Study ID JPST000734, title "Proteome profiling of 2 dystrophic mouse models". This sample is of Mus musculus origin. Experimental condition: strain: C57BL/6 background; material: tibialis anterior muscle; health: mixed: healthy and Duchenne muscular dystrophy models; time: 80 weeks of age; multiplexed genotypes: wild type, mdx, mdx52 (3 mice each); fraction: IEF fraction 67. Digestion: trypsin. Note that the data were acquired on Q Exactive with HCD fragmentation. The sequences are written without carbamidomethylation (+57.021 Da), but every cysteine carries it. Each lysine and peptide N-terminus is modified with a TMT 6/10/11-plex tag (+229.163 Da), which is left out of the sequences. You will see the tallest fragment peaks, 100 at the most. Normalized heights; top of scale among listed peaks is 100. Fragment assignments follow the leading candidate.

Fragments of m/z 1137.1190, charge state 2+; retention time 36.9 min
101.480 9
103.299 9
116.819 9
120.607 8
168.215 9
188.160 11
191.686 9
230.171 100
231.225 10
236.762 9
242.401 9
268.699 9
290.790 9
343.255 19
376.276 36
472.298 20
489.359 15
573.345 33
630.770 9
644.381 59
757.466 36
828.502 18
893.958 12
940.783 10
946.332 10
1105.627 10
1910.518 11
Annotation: y1 (376.276), y2 (489.359), b1 (343.255), b2 (472.298), b3 (573.345), b4 (644.381), b5 (757.466), b6 (828.502), tag ion (230.171)
Likeliest peptide: LETAIASHQQAM(ox)EELK (confident, 99%)
Formula: C92[13C]8H167N23[15N]2O32S; Calculated monoisotopic mass: 2272.2139 Da; Precursor mass error: +4.2 ppm; Intensity explained: 66%; Cleavages seen: 8 of 15; Organism: Mus musculus; Precursor neutral mass: 2272.223 Da; Residues whose order the peaks leave open: S7-E14